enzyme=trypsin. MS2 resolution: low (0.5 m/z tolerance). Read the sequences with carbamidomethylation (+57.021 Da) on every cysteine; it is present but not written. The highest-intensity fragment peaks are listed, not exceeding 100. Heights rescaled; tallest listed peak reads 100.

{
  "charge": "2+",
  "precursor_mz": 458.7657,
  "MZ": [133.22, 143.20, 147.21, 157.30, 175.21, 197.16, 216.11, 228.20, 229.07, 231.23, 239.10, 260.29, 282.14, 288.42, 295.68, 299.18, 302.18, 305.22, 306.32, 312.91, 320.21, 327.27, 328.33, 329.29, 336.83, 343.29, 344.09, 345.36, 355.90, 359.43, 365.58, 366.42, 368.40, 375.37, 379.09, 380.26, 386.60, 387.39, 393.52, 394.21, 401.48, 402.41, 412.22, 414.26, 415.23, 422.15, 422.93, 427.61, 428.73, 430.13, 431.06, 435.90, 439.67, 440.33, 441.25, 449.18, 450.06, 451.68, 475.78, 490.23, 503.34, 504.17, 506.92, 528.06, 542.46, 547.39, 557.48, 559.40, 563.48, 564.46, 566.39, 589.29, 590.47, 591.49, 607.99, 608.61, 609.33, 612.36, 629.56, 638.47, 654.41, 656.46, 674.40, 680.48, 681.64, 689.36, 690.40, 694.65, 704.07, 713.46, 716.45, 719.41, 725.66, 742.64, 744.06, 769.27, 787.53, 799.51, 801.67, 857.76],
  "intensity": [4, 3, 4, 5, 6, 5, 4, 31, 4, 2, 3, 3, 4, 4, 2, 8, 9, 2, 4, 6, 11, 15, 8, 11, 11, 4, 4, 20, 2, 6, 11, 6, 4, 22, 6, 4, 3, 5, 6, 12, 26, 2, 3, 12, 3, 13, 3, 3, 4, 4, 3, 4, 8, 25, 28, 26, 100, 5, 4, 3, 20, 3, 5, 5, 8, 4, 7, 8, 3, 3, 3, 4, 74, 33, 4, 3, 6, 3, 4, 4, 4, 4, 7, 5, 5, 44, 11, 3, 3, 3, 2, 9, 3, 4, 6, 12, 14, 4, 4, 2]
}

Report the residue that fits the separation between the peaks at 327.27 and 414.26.
The residue mass of serine (S) is 87.03, which matches the gap of 86.99.

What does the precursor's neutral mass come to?
Neutral mass = 2 × (m/z − 1.00728) = 915.517 Da.

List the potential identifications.
GGIVSQSLR
Est. probability: 99%
Lower-ranked matches: -

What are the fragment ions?
175.21 -> y1+; 228.20 -> b3+; 327.27 -> b4+; 345.36 -> y6++; 375.37 -> y3+; 414.26 -> b5+; 415.23 -> b5+ 13C; 450.06 -> precursor-H2O++; 503.34 -> y4+; 504.17 -> y4+ 13C; 590.47 -> y5+; 591.49 -> y5+ 13C; 612.36 -> b7-NH3+; 689.36 -> y6+; 690.40 -> y6+ 13C

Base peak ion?
Ion: precursor-H2O++. m/z: 450.06. Corresponds to the whole peptide after loss of water.

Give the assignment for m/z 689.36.
At m/z 689.36: y6+, corresponding to the last 6 residues (VSQSLR), charge 1+.

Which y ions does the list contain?
y1, y3, y4, y5 and y6.

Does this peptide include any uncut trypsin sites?
None present.